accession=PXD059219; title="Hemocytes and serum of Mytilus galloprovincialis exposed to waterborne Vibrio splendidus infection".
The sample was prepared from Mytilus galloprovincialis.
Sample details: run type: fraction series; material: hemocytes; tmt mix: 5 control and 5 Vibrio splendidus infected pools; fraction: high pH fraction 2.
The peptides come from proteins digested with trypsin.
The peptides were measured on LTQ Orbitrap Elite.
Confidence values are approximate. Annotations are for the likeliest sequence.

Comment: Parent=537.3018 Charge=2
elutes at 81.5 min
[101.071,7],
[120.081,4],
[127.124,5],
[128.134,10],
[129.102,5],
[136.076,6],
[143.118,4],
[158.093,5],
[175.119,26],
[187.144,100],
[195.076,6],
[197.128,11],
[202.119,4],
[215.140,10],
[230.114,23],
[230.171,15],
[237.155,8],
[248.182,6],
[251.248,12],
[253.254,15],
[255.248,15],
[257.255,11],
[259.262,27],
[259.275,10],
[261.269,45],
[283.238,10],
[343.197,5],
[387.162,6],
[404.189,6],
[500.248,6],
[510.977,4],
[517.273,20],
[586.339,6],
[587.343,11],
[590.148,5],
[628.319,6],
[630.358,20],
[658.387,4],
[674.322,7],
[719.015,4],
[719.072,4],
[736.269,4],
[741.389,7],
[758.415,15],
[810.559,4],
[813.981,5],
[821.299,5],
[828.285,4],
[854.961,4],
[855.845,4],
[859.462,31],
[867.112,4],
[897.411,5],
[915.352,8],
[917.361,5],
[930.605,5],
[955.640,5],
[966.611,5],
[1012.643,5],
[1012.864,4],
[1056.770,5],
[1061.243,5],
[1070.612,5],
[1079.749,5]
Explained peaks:
175.119	y1 +R
404.189	y3 +ND
517.273	y4 +L
630.358	y5 +I
758.415	y6 +Q
859.462	y7 +T
215.140	b2 +TI
158.093	y1-NH3
387.162	y3-NH3
500.248	y4-NH3
741.389	y6-NH3
197.128	b2-H2O
187.144	a2
343.197	int. ITQ
101.071	Imm-Q
Ranking:
* TITQILNDR: very strong, 99%
Modified residues: none | Molecular formula: C45H80N14O16 | Matched intensity: 42% | Cleavages seen: 6 of 8 | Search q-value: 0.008 | Source protein: Thioredoxin domain-containing protein (MGAL_10B078904, A0A8B6DZP1) | Position in protein: 159-167 | Species: Mytilus galloprovincialis | Neutral mass: 1072.589 Da | Residues the ladder does not order: T1-I2, N7-D8